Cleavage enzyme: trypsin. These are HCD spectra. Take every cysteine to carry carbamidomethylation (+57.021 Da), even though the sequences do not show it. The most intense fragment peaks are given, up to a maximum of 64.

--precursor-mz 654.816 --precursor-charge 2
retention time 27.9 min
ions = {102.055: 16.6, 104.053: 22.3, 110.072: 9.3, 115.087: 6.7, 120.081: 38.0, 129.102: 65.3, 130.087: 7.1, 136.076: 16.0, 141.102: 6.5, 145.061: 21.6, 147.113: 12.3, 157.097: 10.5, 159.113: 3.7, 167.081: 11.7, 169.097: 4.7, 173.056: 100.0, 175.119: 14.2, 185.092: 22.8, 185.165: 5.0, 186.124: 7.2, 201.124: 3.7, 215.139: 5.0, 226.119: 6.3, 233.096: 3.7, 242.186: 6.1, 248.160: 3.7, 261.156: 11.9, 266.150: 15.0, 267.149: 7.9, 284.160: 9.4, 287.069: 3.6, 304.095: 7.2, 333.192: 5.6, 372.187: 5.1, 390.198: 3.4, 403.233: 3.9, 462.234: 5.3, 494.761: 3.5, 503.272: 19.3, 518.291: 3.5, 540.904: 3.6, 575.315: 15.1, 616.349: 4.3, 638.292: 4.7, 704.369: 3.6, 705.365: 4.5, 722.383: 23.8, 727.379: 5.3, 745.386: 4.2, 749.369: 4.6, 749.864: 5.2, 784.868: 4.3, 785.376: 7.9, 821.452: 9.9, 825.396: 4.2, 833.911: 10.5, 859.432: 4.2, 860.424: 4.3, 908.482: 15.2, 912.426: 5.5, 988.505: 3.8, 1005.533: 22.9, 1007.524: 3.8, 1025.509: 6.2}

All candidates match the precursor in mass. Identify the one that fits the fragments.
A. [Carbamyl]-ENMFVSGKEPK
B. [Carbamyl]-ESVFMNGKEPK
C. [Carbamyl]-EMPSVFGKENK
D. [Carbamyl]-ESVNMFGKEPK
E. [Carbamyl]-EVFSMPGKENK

Final answer: C, [Carbamyl]-EMPSVFGKENK. Matched b and y ions per candidate: 2 for A, 2 for B, 12 for C, 2 for D and 6 for E.

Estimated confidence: 0.99
Peaks accounted for: immonium E 102.055 | immonium M 104.053 | immonium F 120.081 | y(1)-H2O 129.102 | y(1)-NH3 130.087 | a(1) 145.061 | y(1) 147.113 | int PS-CO 157.097 | int PS-H2O 167.081 | b(1) 173.056 | int PS 185.092 | int GK 186.124 | y(2) 261.156 | int PSV-H2O 266.150 | int PSV 284.160 | b(2) 304.095 | int FGK 333.192 | y(3)-H2O 372.187 | y(3) 390.198 | int FGKE 462.234 | y(9)-NH3 2+ 494.761 | y(9) 2+ 503.272 | y(4) 518.291 | y(5) 575.315 | int PSVFGK 616.349 | y(6)-H2O 704.369 | y(6) 722.383 | y(7) 821.452 | y(8) 908.482 | y(9)-NH3 988.505 | y(9) 1005.533